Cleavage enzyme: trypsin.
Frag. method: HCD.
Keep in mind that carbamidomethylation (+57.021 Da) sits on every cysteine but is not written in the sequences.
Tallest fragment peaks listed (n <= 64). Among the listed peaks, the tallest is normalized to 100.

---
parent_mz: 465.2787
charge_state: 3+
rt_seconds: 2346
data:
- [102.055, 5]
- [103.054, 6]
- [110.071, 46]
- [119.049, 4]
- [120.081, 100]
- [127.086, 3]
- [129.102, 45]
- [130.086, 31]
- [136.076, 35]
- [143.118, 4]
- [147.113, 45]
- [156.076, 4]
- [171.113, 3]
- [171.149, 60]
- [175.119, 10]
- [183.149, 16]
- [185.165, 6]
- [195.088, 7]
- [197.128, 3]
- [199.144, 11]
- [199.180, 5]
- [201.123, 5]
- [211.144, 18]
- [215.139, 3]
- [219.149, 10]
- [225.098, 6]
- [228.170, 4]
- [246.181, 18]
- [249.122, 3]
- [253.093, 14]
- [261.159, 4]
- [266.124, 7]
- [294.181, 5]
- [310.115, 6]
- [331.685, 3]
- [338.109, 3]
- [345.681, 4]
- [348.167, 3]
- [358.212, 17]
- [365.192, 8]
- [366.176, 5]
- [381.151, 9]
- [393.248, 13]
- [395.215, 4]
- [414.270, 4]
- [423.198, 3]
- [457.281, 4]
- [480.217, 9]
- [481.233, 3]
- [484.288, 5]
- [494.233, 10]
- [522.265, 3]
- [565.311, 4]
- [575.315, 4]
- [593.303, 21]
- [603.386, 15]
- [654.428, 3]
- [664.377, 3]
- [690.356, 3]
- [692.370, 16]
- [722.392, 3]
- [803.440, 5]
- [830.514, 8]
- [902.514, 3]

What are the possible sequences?
1. VVIDHGAVPIFVK (confidence 99%)

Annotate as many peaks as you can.
147.113 = y1; 246.181 = y2; 393.248 = y3; 197.128 = y3^2; 603.386 = y5; 830.514 = y8; 484.288 = y9^2; 199.144 = b2; 692.370 = b7; 129.102 = y1-18; 130.086 = y1-17; 228.170 = y2-18; 171.149 = a2; 664.377 = a7; 143.118 = AV-28 internal; 171.113 = AV internal; 183.149 = PI-28 internal; 195.088 = HG internal; 211.144 = PI internal; 225.098 = DH-28 internal; 253.093 = DH internal; 261.159 = IF internal; 266.124 = HGA internal; 310.115 = DHG internal; 358.212 = PIF internal; 365.192 = HGAV internal; 366.176 = IDH internal; 381.151 = DHGA internal; 423.198 = IDHG internal; 457.281 = VPIF internal; 110.071 = imm(H); 120.081 = imm(F)

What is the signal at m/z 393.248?
m/z 393.248 corresponds to y3, i.e. the last 3 residues (FVK), charge 1+.